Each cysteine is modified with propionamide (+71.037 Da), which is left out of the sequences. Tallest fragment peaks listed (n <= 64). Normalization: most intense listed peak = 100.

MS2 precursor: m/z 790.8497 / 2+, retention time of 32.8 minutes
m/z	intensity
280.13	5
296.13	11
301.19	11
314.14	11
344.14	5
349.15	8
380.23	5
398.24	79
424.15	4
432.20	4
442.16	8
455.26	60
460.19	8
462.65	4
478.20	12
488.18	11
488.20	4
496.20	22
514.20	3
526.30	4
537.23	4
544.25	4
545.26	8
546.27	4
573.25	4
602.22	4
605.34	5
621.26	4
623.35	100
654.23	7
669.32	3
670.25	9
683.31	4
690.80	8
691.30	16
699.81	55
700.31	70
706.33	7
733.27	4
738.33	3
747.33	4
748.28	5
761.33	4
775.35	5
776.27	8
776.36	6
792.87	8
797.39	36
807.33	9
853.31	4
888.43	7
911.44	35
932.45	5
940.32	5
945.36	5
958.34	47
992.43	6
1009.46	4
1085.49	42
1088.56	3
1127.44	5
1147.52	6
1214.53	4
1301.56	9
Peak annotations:
m/z 398.24: y4
m/z 455.26: y5 +G
m/z 526.30: y6 +A
m/z 623.35: y7 +P
m/z 797.39: y8 +C
m/z 911.44: y9 +N
m/z 1085.49: y10 +C
m/z 1214.53: y11 +E
m/z 1301.56: y12 +S
m/z 699.81: y13(2+) +P
m/z 496.20: b5
m/z 670.25: b6 +C
m/z 958.34: b8 +NC
m/z 380.23: y4-18
m/z 690.80: y13-18(2+)
m/z 691.30: y13-17(2+)
m/z 349.15: b4-18
m/z 478.20: b5-18
m/z 940.32: b8-18
m/z 296.13: internal-PSE-18
m/z 314.14: internal-PSE
m/z 488.18: internal-PSEC
m/z 776.27: internal-PSECNC
m/z 700.31: y13(2+) 13C
Candidate: [Glu->pyro-Glu]-EAPSECNCPAGPPGK 75%

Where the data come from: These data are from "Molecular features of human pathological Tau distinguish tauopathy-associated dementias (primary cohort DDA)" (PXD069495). Sample: Homo sapiens. Conditions of this sample: material: cerebral cortex; clinical group: Alzheimer disease; extract: sarkosyl-insoluble fraction. The peptides result from digestion with trypsin. Run on timsTOF Pro.